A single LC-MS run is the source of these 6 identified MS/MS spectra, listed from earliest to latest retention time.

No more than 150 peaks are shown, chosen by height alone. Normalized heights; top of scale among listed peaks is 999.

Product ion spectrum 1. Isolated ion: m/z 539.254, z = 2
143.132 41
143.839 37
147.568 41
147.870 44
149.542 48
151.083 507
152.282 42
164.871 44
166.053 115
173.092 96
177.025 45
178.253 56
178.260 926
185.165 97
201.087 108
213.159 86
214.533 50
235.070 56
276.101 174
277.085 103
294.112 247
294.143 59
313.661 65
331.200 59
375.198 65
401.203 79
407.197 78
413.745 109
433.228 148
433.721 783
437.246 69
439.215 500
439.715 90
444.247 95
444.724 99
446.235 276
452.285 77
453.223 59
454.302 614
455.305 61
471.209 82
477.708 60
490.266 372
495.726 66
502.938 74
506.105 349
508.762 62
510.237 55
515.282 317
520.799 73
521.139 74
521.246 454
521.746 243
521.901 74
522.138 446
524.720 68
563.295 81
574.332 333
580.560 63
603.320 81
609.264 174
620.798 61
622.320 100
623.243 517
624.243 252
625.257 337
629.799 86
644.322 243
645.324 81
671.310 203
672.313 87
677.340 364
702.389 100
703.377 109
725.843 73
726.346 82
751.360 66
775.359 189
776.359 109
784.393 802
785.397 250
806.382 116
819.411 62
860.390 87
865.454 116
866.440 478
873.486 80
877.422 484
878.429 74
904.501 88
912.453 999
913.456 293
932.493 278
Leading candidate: AEAENRLQM(ox) (firm)
Modifications: oxidation on M9
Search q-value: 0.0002
Protein: Putative nucleotidyltransferase MAB21L1 (MAB21L1, Q13394)
Order not fixed by the main ion series: A1-E2
Assigned peaks: [(166.053, "y(1)"), (173.092, "a(2)"), (201.087, "b(2)"), (276.101, "y(2)-H2O"), (277.085, "y(2)-NH3"), (294.112, "y(2)"), (407.197, "y(3)"), (439.215, "y(7)++"), (439.715, "y(7)++ M+1"), (563.295, "y(4)"), (671.310, "b(6)"), (672.313, "b(6) M+1"), (677.340, "y(5)"), (784.393, "b(7)"), (785.397, "b(7) M+1"), (806.382, "y(6)"), (860.390, "y(7)-NH3"), (877.422, "y(7)"), (878.429, "y(7) M+1"), (912.453, "b(8)"), (913.456, "b(8) M+1")]

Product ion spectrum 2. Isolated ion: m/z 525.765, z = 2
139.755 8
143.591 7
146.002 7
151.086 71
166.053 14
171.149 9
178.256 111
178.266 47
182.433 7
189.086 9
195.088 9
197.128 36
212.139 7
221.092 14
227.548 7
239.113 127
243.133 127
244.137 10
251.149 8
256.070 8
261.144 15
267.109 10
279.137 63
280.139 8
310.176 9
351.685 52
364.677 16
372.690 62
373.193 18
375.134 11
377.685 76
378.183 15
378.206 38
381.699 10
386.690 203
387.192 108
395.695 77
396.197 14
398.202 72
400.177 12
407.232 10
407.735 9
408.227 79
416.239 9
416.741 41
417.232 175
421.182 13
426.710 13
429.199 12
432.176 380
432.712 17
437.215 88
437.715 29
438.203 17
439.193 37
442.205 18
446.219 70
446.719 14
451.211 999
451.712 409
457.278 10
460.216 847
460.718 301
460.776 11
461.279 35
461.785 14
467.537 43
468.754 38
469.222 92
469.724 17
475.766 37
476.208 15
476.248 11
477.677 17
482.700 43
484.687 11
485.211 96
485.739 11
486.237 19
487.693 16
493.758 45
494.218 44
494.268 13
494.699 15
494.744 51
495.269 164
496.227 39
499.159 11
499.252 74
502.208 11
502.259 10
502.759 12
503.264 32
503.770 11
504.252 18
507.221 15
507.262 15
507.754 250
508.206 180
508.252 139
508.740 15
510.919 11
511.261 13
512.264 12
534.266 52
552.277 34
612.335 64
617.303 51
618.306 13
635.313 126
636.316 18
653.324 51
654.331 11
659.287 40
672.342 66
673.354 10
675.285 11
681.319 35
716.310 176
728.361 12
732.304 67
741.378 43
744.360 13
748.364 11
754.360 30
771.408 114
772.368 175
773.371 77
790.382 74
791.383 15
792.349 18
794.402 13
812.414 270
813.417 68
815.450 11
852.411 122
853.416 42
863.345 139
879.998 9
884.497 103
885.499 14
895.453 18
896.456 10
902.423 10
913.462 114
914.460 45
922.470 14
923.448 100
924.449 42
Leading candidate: HTAEITHEI (firm)
Modifications: none
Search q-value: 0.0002
Protein: Fanconi anemia group C protein (FANCC, Q00597)
Order not fixed by the main ion series: none
Assigned peaks: [(239.113, "b(2)"), (243.133, "y(2)-H2O"), (244.137, "y(2)-H2O M+1"), (261.144, "y(2)"), (267.109, "HE internal"), (386.690, "b(7)-H2O++"), (387.192, "b(7)-H2O++ M+1"), (395.695, "b(7)++"), (396.197, "b(7)++ M+1"), (398.202, "y(3)"), (421.182, "b(4)-H2O"), (439.193, "b(4)"), (451.211, "b(8)-H2O++"), (451.712, "b(8)-H2O++ M+1"), (460.216, "b(8)++"), (460.718, "b(8)++ M+1"), (499.252, "y(4)"), (534.266, "b(5)-H2O"), (552.277, "b(5)"), (612.335, "y(5)"), (635.313, "b(6)-H2O"), (636.316, "b(6)-H2O M+1"), (653.324, "b(6)"), (654.331, "b(6) M+1"), (741.378, "y(6)"), (772.368, "b(7)-H2O"), (773.371, "b(7)-H2O M+1"), (790.382, "b(7)"), (791.383, "b(7) M+1"), (794.402, "y(7)-H2O"), (812.414, "y(7)"), (813.417, "y(7) M+1"), (895.453, "y(8)-H2O"), (896.456, "y(8)-H2O M+1"), (913.462, "y(8)"), (914.460, "y(8) M+1")]
Likely co-fragmented peptide: NRSNTVVIM(ox) (2+), giving y(1) 166.053, y(2) 279.137, y(3) 378.206, b(6) 672.342, b(7) 771.408, b(8) 884.497

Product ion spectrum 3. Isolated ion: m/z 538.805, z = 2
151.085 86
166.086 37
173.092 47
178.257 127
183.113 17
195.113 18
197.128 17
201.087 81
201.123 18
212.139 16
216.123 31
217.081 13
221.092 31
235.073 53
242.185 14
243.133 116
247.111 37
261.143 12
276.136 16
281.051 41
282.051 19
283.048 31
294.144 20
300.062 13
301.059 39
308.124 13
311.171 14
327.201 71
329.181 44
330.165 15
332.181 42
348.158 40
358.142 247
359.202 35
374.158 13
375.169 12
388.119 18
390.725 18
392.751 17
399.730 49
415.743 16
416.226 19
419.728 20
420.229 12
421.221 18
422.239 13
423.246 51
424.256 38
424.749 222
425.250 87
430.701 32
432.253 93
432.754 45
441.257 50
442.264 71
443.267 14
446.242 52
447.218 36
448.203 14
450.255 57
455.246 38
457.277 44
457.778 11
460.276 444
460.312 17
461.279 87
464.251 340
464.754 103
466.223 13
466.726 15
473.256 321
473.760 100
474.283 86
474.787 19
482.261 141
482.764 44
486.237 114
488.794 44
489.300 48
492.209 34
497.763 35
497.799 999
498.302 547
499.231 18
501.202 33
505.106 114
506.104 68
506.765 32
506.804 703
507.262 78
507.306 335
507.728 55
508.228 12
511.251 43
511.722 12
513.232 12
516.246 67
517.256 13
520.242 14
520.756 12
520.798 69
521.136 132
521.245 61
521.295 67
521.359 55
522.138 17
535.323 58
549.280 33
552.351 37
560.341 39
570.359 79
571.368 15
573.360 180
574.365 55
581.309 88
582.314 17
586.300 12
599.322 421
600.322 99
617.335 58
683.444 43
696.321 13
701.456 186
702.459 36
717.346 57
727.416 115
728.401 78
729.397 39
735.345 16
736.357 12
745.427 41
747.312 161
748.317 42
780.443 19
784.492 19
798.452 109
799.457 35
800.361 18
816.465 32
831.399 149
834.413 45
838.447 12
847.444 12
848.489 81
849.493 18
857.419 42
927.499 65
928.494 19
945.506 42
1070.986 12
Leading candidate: EVM(ox)KIKAEI (firm)
Modifications: oxidation on M3
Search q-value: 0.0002
Protein: Uncharacterized protein KIAA1143 (KIAA1143, Q96AT1)
Order not fixed by the main ion series: none
Assigned peaks: [(173.092, "AE-CO internal"), (201.087, "AE internal"), (201.123, "a(2)"), (242.185, "KI internal"), (243.133, "y(2)-H2O"), (247.111, "VM(ox) internal"), (261.143, "y(2)"), (276.136, "M(ox)K internal"), (311.171, "KAE-H2O internal"), (329.181, "KAE internal"), (332.181, "y(3)"), (348.158, "a(3)"), (358.142, "b(3)-H2O"), (392.751, "y(7)-CH4SO++"), (399.730, "b(7)-H2O++"), (415.743, "y(7)-H2O++"), (424.749, "y(7)++"), (425.250, "y(7)++ M+1"), (442.264, "y(4)-H2O"), (443.267, "y(4)-H2O M+1"), (460.276, "y(4)"), (461.279, "y(4) M+1"), (464.251, "b(8)-H2O++"), (464.754, "b(8)-H2O++ M+1"), (473.256, "b(8)++"), (473.760, "b(8)++ M+1"), (474.283, "y(8)++"), (474.787, "y(8)++ M+1"), (486.237, "b(4)-H2O"), (506.804, "precursor-CH4SO++"), (507.306, "precursor-CH4SO++ M+1"), (573.360, "y(5)"), (574.365, "y(5) M+1"), (599.322, "b(5)-H2O"), (600.322, "b(5)-H2O M+1"), (617.335, "b(5)"), (683.444, "y(6)-H2O"), (701.456, "y(6)"), (702.459, "y(6) M+1"), (727.416, "b(6)-H2O"), (728.401, "b(6)-NH3"), (745.427, "b(6)"), (784.492, "y(7)-CH4SO"), (798.452, "b(7)-H2O"), (799.457, "b(7)-H2O M+1"), (816.465, "b(7)"), (848.489, "y(7)"), (849.493, "y(7) M+1"), (927.499, "b(8)-H2O"), (945.506, "b(8)")]

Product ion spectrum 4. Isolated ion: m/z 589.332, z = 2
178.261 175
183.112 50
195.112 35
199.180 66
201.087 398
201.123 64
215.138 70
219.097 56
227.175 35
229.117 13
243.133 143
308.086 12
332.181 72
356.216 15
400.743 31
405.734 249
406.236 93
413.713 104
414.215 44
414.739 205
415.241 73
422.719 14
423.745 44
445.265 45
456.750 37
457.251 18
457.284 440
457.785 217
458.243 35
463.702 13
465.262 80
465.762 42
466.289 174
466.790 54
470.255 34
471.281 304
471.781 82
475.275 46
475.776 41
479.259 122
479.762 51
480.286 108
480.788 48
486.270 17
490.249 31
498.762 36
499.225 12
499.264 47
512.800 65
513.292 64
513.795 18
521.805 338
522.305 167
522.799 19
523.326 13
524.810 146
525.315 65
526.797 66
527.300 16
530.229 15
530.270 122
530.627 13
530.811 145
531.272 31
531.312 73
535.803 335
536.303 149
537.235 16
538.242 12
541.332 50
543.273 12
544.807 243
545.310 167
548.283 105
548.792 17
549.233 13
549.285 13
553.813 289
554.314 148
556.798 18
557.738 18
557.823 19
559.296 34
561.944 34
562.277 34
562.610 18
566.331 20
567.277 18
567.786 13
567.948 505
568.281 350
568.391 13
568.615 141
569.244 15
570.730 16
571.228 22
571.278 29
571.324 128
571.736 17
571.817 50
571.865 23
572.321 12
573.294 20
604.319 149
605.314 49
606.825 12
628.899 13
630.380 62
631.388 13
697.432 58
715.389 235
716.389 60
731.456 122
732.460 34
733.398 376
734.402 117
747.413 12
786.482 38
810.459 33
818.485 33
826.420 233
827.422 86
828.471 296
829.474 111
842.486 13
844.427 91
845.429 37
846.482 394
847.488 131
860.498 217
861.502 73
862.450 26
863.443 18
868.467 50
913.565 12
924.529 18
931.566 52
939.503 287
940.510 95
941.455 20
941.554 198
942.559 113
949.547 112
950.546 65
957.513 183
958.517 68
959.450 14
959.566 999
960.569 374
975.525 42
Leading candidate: EVYRGKLIEA (firm)
Modifications: none
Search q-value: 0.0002
Protein: Small nuclear ribonucleoprotein Sm D3 (SNRPD3, P62318)
Order not fixed by the main ion series: G5-K6
Assigned peaks: [(199.180, "LI-CO internal"), (201.087, "y(2)-H2O"), (201.123, "a(2)"), (215.138, "IE-CO internal"), (219.097, "y(2)"), (227.175, "LI internal"), (229.117, "b(2)"), (243.133, "IE internal"), (332.181, "y(3)"), (356.216, "LIE internal"), (414.739, "b(7)-H2O++"), (415.241, "b(7)-H2O++ M+1"), (423.745, "b(7)++"), (445.265, "y(4)"), (471.281, "b(8)-H2O++"), (471.781, "b(8)-H2O++ M+1"), (475.275, "y(8)++"), (475.776, "y(8)++ M+1"), (480.286, "b(8)++"), (480.788, "b(8)++ M+1"), (524.810, "y(9)++"), (525.315, "y(9)++ M+1"), (530.270, "b(4)-H2O"), (531.272, "b(4)-H2O M+1"), (535.803, "b(9)-H2O++"), (536.303, "b(9)-H2O++ M+1"), (544.807, "b(9)++"), (545.310, "b(9)++ M+1"), (548.283, "b(4)"), (549.285, "b(4) M+1"), (630.380, "y(6)"), (631.388, "y(6) M+1"), (715.389, "b(6)-H2O"), (716.389, "b(6)-H2O M+1"), (733.398, "b(6)"), (734.402, "b(6) M+1"), (786.482, "y(7)"), (818.485, "a(7)"), (828.471, "b(7)-H2O"), (829.474, "b(7)-H2O M+1"), (846.482, "b(7)"), (847.488, "b(7) M+1"), (931.566, "a(8)"), (941.554, "b(8)-H2O"), (942.559, "b(8)-H2O M+1"), (949.547, "y(8)"), (950.546, "y(8) M+1"), (959.566, "b(8)"), (960.569, "b(8) M+1")]

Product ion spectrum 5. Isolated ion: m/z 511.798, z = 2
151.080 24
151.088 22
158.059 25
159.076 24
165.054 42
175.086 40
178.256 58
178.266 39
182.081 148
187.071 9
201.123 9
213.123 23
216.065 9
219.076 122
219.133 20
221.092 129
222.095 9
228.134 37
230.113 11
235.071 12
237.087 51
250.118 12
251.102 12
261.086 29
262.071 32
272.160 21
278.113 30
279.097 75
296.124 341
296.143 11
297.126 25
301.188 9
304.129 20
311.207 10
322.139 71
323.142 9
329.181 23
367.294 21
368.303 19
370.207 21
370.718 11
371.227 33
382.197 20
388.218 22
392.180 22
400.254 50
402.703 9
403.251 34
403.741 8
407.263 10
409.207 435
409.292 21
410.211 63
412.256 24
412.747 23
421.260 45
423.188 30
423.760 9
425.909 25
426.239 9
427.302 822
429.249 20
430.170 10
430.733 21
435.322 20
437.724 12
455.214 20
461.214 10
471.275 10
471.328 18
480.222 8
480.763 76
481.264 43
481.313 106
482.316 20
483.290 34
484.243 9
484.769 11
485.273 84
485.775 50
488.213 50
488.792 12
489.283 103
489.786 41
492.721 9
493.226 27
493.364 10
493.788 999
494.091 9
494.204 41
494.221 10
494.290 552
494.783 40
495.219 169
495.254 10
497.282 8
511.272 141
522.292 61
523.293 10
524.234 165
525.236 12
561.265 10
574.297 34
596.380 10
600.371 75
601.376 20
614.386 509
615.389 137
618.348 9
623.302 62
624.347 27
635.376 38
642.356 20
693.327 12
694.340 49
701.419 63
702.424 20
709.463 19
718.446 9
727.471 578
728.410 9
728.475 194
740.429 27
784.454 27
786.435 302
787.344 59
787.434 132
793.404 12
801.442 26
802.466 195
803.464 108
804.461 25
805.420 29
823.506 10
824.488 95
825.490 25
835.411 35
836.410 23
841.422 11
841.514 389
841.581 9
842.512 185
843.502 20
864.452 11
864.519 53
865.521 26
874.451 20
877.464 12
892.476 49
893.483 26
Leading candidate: GTTKIIINY (firm)
Modifications: none
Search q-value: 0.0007
Protein: Zinc finger E-box-binding homeobox 1 (ZEB1, P37275)
Order not fixed by the main ion series: T3-K4
Assigned peaks: [(159.076, "b(2)"), (182.081, "y(1)"), (278.113, "y(2)-H2O"), (279.097, "y(2)-NH3"), (296.124, "y(2)"), (297.126, "y(2) M+1"), (370.207, "b(4)-H2O"), (388.218, "b(4)"), (392.180, "y(3)-NH3"), (409.207, "y(3)"), (410.211, "y(3) M+1"), (412.256, "b(8)-H2O++"), (412.747, "b(8)-NH3++"), (421.260, "b(8)++"), (423.760, "y(7)-H2O++"), (483.290, "y(8)++"), (522.292, "y(4)"), (523.293, "y(4) M+1"), (596.380, "b(6)-H2O"), (614.386, "b(6)"), (615.389, "b(6) M+1"), (618.348, "y(5)-NH3"), (635.376, "y(5)"), (709.463, "b(7)-H2O"), (727.471, "b(7)"), (728.475, "b(7) M+1"), (823.506, "b(8)-H2O"), (824.488, "b(8)-NH3"), (825.490, "b(8)-NH3 M+1"), (841.514, "b(8)"), (842.512, "b(8) M+1"), (864.519, "y(7)"), (865.521, "y(7) M+1")]

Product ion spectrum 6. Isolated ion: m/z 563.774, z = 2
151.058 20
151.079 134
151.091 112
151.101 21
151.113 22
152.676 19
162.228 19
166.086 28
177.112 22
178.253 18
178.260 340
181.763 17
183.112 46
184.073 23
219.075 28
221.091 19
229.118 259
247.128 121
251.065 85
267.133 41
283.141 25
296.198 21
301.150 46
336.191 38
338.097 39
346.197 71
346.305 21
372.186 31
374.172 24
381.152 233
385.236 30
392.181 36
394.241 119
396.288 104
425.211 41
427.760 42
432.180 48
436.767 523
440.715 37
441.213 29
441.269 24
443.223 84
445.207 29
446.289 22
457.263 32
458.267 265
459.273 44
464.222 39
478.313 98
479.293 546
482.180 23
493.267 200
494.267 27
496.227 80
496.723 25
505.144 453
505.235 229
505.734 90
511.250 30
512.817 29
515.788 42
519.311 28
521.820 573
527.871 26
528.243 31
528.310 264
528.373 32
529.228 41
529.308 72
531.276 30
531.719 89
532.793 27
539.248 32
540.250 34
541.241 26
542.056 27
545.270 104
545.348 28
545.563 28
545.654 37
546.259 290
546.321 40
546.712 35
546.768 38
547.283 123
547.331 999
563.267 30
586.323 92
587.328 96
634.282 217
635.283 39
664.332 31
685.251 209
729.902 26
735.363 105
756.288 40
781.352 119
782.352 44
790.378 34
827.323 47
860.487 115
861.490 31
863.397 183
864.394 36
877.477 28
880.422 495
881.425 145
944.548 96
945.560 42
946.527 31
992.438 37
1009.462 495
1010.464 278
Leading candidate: EVYAGNFVEV (firm)
Modifications: none
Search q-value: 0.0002
Protein: DnaJ homolog subfamily B member 11 (DNAJB11, Q9UBS4)
Order not fixed by the main ion series: E1-V2, G5-N6
Assigned peaks: [(229.118, "b(2)"), (247.128, "y(2)"), (346.197, "y(3)"), (374.172, "b(3)-H2O"), (392.181, "b(3)"), (445.207, "b(4)-H2O"), (493.267, "y(4)"), (494.267, "y(4) M+1"), (634.282, "b(6)"), (635.283, "b(6) M+1"), (664.332, "y(6)"), (735.363, "y(7)"), (781.352, "b(7)"), (782.352, "b(7) M+1"), (863.397, "b(8)-NH3"), (864.394, "b(8)-NH3 M+1"), (880.422, "b(8)"), (881.425, "b(8) M+1"), (992.438, "b(9)-NH3"), (1009.462, "b(9)"), (1010.464, "b(9) M+1")]

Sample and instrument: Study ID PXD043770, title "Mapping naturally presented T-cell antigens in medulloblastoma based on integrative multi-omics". Taxonomy: Homo sapiens. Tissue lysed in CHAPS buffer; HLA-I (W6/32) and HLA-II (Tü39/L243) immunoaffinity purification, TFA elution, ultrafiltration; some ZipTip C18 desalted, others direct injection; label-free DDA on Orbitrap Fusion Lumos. Sample conditions: material: brain tumor tissue; clinical group: medulloblastoma; extract: HLA class I immunoprecipitation (W6/32). No protease step here; the peptides were measured undigested. Run on Orbitrap Fusion Lumos, fragmented with CID.